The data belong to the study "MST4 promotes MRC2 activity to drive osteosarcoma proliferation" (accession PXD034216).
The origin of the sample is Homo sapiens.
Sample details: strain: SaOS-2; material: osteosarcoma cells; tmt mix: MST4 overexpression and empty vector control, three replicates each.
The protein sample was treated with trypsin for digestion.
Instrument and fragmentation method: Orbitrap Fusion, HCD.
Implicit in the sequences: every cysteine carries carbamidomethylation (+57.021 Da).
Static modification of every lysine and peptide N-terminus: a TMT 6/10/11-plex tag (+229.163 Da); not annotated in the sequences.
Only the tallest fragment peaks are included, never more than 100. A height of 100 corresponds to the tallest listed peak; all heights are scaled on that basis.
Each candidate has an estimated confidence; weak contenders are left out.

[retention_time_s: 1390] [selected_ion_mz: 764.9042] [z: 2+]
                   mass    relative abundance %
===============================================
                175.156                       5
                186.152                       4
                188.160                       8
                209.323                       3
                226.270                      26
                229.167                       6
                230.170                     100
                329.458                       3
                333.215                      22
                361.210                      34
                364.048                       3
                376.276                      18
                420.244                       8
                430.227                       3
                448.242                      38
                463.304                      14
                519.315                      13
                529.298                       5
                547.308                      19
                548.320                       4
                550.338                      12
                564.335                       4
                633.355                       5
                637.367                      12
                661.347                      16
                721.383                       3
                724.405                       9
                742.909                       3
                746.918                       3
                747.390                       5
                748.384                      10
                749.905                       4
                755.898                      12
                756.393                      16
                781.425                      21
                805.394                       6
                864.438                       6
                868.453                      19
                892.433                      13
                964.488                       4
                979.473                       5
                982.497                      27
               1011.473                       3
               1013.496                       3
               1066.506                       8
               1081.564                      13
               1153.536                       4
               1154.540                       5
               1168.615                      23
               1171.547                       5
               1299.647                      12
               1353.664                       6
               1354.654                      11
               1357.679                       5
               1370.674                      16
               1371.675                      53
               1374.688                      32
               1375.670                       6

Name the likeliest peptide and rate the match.
#1 MSVNSGSSSSK, secure, 99%

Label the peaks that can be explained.
230.170 (intact tag) | 333.215 (a1) | 361.210 (b1) | 376.276 (y1) | 420.244 (a2) | 430.227 (b2-H2O) | 448.242 (b2) | 463.304 (y2) | 519.315 (a3) | 529.298 (b3-H2O) | 547.308 (b3) | 550.338 (y3) | 633.355 (a4) | 637.367 (y4) | 661.347 (b4) | 724.405 (y5) | 748.384 (b5) | 755.898 (prec-H2O^2+) | 756.393 (prec-NH3^2+) | 781.425 (y6) | 805.394 (b6) | 864.438 (a7) | 868.453 (y7) | 892.433 (b7) | 964.488 (y8-H2O) | 979.473 (b8) | 982.497 (y8) | 1066.506 (b9) | 1081.564 (y9) | 1153.536 (b10) | 1154.540 (b10 isotope) | 1168.615 (y10)

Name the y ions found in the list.
y1, y2, y3, y4, y5, y6, y7, y8, y9 and y10.